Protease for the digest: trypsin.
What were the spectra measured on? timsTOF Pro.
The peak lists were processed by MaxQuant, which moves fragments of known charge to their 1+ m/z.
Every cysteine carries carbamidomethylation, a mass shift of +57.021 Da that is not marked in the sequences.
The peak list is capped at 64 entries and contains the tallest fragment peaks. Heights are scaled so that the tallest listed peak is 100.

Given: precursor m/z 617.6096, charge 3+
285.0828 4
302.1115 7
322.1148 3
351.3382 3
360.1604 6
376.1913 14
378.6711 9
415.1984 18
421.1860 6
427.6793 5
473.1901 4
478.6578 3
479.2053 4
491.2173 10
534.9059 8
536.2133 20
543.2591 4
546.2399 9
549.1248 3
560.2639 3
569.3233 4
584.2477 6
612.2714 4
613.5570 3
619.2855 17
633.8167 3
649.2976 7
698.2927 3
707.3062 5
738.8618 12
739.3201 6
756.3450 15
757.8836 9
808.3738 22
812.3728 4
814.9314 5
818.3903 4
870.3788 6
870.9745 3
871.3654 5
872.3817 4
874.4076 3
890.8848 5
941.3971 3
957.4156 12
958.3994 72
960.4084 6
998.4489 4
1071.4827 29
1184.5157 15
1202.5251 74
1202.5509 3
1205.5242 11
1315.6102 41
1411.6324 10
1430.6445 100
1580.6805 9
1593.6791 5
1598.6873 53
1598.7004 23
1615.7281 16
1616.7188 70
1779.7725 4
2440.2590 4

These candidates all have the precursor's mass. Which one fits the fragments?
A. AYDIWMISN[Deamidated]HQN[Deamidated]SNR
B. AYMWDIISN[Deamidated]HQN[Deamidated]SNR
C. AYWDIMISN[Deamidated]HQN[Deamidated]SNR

C, namely AYWDIMISN[Deamidated]HQN[Deamidated]SNR.

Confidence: fairly confident
Peaks accounted for:
- internal-WD, 302.1115
- internal-DIM, 360.1604
- y3, 376.1913
- y6++, 378.6711
- internal-WDI, 415.1984
- b3, 421.1860
- y7-NH3++, 427.6793
- y4, 491.2173
- b4, 536.2133
- internal-WDIM, 546.2399
- y5, 619.2855
- b5, 649.2976
- y12-NH3++, 707.3062
- y6-NH3, 739.3201
- y6, 756.3450
- y7, 871.3654
- y8, 958.3994
- y9, 1071.4827
- y10-H2O, 1184.5157
- y10, 1202.5251
- y11, 1315.6102
- y12, 1430.6445
- y13-H2O, 1598.7004
- y13, 1616.7188
- y14, 1779.7725